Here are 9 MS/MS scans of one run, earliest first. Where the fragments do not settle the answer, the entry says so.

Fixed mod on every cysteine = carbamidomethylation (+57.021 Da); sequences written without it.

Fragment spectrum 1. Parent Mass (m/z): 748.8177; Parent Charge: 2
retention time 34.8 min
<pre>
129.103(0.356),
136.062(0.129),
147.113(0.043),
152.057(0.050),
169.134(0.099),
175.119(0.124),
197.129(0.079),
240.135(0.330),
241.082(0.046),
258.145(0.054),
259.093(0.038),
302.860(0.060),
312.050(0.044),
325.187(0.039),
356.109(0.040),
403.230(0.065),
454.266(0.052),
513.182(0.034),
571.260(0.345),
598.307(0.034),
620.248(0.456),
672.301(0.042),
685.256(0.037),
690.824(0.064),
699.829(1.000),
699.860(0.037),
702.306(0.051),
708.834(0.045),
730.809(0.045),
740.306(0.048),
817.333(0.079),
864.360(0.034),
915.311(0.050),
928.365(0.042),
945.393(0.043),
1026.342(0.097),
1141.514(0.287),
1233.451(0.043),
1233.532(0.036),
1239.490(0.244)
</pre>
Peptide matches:
- KEPVQDDS[Phospho]DLDR: 99%
PTMs: phosphorylation on S8
Monoisotopic mass: 1495.6192 Da
Error: +1.1 ppm
Bond coverage: 6 of 11
From protein: Cytoplasmic dynein 1 intermediate chain 1 (DYNC1I1, O14576)
Location: 43-54
Protein's organism: Homo sapiens
Labelled peaks: y1 175.119; y3 403.230; y5 685.256; y7 915.311; y10 1239.490; y10 2+ 620.248; b2 258.145; b4 454.266; y6-H3PO4 702.306; y7-H3PO4 817.333; y8-H3PO4 945.393; y8-NH3 1026.342; y8-H2O 2+ 513.182; y10-H3PO4 1141.514; y10-H3PO4 2+ 571.260; b2-H2O 240.135; parent-H3PO4 2+ 699.829; parent-NH3 2+ 740.306; internal PV-CO 169.134; internal PV 197.129; internal PVQ 325.187

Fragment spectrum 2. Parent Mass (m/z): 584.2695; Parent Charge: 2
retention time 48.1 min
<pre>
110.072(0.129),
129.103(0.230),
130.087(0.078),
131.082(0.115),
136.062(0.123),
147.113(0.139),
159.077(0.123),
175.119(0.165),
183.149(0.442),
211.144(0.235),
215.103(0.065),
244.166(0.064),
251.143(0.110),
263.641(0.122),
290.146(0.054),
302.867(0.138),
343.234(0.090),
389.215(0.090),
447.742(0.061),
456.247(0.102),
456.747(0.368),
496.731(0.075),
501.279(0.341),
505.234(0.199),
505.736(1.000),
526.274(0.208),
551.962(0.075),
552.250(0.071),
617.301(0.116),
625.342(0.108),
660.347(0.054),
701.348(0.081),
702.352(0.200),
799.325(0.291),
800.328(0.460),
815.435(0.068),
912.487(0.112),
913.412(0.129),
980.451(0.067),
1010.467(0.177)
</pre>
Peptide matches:
- ASPLS[Phospho]SDSPVK: 50%
- ASPLSSDS[Phospho]PVK: 30%
- ASPLSS[Phospho]DSPVK: 10%
From protein: C2 domain-containing protein 2 (C2CD2, Q9Y426)
Location: 434-444
Protein's organism: Homo sapiens
Labelled peaks (best match): y1 147.113; y3 343.234; y7 799.325; y9 2+ 505.234; b2 159.077; y1-H2O 129.103; y1-NH3 130.087; y7-H3PO4 701.348; y9-H3PO4 2+ 456.247; a2 131.082

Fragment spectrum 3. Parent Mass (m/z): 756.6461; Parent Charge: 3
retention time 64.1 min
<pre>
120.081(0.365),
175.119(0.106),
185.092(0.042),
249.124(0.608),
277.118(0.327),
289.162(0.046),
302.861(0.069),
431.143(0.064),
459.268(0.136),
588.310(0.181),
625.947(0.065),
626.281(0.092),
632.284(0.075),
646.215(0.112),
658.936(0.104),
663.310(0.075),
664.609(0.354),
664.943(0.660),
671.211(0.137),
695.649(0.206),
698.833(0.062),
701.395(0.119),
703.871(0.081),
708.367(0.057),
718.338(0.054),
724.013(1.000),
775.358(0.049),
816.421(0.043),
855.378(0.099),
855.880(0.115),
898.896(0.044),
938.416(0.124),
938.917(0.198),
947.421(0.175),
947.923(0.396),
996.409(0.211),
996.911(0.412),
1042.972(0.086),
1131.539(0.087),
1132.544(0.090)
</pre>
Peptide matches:
- FEPSS[Phospho]DEHQGGSNDIEGINR: 90%
- FEPS[Phospho]SDEHQGGSNDIEGINR: 10%
PTMs: phosphorylation on S5
Monoisotopic mass: 2266.9128 Da
Error: +1.6 ppm
Bond coverage: 9 of 19
From protein: Transmembrane protein 132B (TMEM132B, Q14DG7)
Location: 789-808
Protein's organism: Homo sapiens
Labelled peaks (best match): y1 175.119; y2 289.162; y4 459.268; y5 588.310; y6 701.395; y7 816.421; y11 1131.539; y13 2+ 698.833; y18 2+ 996.409; y18 3+ 664.609; b2 277.118; y16-H3PO4 2+ 855.378; y17-H3PO4 2+ 898.896; y18-H3PO4 2+ 947.421; a2 249.124; immonium F 120.081; y18 3+ iso1 664.943; y16-H3PO4 2+ iso1 855.880; y18 2+ iso1 996.911; y11 iso1 1132.544

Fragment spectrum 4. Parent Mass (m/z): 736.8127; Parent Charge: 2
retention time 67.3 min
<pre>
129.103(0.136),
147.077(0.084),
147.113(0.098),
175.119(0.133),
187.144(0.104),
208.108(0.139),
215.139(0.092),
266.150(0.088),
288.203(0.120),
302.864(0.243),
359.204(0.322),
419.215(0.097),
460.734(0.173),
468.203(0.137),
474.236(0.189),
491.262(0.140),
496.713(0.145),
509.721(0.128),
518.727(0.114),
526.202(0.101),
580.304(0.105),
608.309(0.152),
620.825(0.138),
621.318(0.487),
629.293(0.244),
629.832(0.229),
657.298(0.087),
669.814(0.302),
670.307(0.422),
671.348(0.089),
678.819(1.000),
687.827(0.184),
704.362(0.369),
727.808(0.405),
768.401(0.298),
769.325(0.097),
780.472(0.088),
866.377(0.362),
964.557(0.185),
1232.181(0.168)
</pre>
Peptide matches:
- QPLTS[Phospho]PGSVS[Phospho]PSR: 95%
PTMs: phosphorylation on S5 and phosphorylation on S10
Monoisotopic mass: 1471.6109 Da
Error: -0.1 ppm
Bond coverage: 5 of 12
From protein: Dematin (DMTN, Q08495)
Location: 7-19
Protein's organism: Homo sapiens
Labelled peaks: y1 175.119; y3 359.204; y4 526.202; y7 769.325; y8 866.377; y7-H3PO4 671.348; y8-H3PO4 768.401; y9-H3PO4 2+ 468.203; y10-H3PO4 2+ 518.727; b2-H2O 208.108; parent-H3PO4 2+ 687.827; parent-H2O 2+ 727.808

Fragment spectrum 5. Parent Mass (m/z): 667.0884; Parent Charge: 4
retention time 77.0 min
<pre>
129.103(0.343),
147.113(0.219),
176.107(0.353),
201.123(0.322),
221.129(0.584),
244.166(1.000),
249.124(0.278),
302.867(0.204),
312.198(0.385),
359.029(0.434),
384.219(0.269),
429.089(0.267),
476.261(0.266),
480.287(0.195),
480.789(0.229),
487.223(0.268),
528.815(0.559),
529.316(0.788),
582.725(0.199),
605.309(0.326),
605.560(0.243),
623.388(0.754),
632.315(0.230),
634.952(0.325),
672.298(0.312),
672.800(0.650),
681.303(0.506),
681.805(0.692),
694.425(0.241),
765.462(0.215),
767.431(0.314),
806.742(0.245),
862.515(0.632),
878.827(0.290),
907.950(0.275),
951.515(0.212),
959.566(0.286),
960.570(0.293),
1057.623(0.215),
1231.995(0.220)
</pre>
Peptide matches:
- FTPPAESGS[Phospho]PSKETLPPPAAPPKPGK: 55%
- FTPPAESGSPS[Phospho]KETLPPPAAPPKPGK: 15%
- FTPPAES[Phospho]GSPSKETLPPPAAPPKPGK: 15%
- FTPPAESGSPSKET[Phospho]LPPPAAPPKPGK: 5%
From protein: Ras-associated and pleckstrin homology domains-containing protein 1 (RAPH1, Q70E73)
Location: 1004-1029
Protein's organism: Homo sapiens
Labelled peaks (best match): y1 147.113; y6 623.388; y6 2+ 312.198; y7 694.425; y8 765.462; y9 862.515; y10 959.566; y10 2+ 480.287; y11 2+ 528.815; b2 249.124; y1-H2O 129.103; a2 221.129; y10 2+ iso1 480.789; y10 iso1 960.570

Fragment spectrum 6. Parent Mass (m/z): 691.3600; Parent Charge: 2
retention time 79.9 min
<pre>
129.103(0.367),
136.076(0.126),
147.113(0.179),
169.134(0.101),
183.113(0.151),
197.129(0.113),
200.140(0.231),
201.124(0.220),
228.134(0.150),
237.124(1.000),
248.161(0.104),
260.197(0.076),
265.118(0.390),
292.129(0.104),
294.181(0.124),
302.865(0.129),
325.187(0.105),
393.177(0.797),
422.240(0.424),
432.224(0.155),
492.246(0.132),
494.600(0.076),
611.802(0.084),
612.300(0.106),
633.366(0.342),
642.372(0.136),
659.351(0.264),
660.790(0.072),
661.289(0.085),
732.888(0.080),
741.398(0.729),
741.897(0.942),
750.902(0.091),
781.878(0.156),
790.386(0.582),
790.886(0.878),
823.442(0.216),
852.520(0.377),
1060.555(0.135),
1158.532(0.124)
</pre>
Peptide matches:
- KFSS[Phospho]PPPLSITK: 75%
- KFS[Phospho]SPPPLSITK: 15%
From protein: Ras-specific guanine nucleotide-releasing factor 1 (RASGRF1, Q13972)
Location: 736-747
Protein's organism: Homo sapiens
Labelled peaks (best match): y1 147.113; y2 248.161; y8 852.520; y1-H2O 129.103; b4-H3PO4 432.224; parent-H3PO4 2+ 642.372

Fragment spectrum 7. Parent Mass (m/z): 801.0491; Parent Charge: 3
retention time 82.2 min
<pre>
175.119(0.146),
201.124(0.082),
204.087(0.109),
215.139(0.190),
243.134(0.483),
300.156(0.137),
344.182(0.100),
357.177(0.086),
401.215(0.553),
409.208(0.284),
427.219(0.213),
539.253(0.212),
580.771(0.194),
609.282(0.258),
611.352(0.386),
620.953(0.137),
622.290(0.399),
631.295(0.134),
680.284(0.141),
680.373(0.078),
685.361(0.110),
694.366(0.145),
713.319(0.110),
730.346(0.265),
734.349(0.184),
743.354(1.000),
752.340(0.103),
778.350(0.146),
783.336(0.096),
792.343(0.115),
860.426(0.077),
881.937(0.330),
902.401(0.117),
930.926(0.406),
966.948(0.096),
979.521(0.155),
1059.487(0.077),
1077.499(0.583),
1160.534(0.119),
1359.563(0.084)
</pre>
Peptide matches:
- LADVAAPPGGPPPPHS[Phospho]PYSGPPSR: 55%
Labelled peaks: y1 175.119; y8 860.426; y18 2+ 930.926; b3 300.156; y18-H3PO4 2+ 881.937

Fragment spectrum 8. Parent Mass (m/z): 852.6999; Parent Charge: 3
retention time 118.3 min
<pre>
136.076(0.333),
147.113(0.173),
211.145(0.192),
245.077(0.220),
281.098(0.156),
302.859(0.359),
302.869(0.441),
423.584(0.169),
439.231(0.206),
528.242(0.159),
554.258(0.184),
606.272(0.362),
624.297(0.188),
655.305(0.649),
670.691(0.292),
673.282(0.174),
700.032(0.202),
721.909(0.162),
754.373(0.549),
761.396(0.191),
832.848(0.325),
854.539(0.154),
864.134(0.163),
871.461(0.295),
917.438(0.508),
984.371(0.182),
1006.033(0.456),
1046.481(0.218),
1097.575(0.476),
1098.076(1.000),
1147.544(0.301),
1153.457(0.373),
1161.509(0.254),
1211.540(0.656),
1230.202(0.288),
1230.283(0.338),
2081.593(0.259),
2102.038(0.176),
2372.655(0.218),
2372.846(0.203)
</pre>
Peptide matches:
- ITQHFS[Phospho]TEEIEDEYVTDYTR: 55%
- IT[Phospho]QHFSTEEIEDEYVTDYTR: 20%
- ITQHFST[Phospho]EEIEDEYVTDYTR: 15%
From protein: Protein piccolo (PCLO, Q9Y6V0)
Location: 2132-2151
Protein's organism: Homo sapiens
Labelled peaks (best match): y3 439.231; y4 554.258; y5 655.305; y6 754.373; y7 917.438; y8 1046.481; y9 1161.509; b9 1153.457; b9-H3PO4 2+ 528.242; immonium Y 136.076

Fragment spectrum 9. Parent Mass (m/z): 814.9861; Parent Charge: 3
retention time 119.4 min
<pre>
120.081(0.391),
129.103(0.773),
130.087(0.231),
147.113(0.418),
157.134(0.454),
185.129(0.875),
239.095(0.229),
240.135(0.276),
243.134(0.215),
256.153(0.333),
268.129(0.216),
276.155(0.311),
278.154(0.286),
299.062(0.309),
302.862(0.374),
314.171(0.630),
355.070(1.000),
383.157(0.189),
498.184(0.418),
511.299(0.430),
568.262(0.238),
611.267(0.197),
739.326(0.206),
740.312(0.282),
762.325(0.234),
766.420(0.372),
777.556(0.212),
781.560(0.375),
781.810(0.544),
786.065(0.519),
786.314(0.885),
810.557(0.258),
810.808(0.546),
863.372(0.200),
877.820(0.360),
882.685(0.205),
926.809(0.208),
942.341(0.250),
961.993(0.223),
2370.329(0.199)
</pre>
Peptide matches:
- IAELEEEQSQGS[Phospho]TTNS[Phospho]DWMK: 50%
- IAELEEEQS[Phospho]QGSTTNS[Phospho]DWMK: 20%
- IAELEEEQSQGST[Phospho]TNS[Phospho]DWMK: 15%
From protein: Microtubule-associated protein 1B (MAP1B, P46821)
Location: 328-347
Protein's organism: Homo sapiens
Labelled peaks (best match): y1 147.113; y2 278.154; b2 185.129; b3 314.171; y1-H2O 129.103; y1-NH3 130.087; y6-H3PO4 762.325; y7-H3PO4 863.372; a2 157.134

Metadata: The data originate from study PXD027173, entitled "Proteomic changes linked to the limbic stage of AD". Organism: Homo sapiens. Recorded for this sample: material: brain tissue, entorhinal cortex; clinical group: Alzheimer's disease (Braak stage III-IV); extract: Fe(III)-IMAC phosphopeptide enrichment. Peptides were produced with trypsin as the protease. For these measurements the instrument was Q Exactive HF and fragmentation was done by HCD.